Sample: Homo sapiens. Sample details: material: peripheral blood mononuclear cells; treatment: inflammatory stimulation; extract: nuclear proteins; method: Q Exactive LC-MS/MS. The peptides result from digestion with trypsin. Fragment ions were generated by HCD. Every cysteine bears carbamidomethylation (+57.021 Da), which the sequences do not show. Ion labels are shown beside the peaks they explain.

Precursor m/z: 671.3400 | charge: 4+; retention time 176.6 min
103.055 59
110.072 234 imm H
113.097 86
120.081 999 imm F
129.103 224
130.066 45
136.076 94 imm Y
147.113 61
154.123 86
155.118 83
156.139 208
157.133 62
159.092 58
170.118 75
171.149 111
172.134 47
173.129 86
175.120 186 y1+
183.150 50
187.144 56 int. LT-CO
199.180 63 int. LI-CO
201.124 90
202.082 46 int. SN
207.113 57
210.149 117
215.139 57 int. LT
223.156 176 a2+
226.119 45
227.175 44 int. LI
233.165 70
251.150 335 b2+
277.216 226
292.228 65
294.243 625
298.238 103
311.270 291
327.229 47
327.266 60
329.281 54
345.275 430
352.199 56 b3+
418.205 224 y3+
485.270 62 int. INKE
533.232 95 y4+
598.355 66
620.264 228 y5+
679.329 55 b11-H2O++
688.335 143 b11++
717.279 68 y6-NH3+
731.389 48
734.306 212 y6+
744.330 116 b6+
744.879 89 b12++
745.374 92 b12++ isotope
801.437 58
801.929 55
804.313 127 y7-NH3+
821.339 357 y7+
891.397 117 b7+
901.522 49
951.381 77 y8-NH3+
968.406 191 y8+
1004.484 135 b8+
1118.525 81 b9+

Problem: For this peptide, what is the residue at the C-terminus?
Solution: R = arginine.

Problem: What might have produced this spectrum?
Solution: HLTYNDFINKELILFSNSDNER
Match probability: 90%
Alternative assignments: n/a

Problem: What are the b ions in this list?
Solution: b2, b3, b6, b7, b8, b9, b11 and b12.

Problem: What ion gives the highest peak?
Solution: m/z 120.081 is labelled imm F, which refers to the immonium ion of phenylalanine.

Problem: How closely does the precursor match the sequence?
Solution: m/z (calc) = 671.3344; error = +8.3 ppm.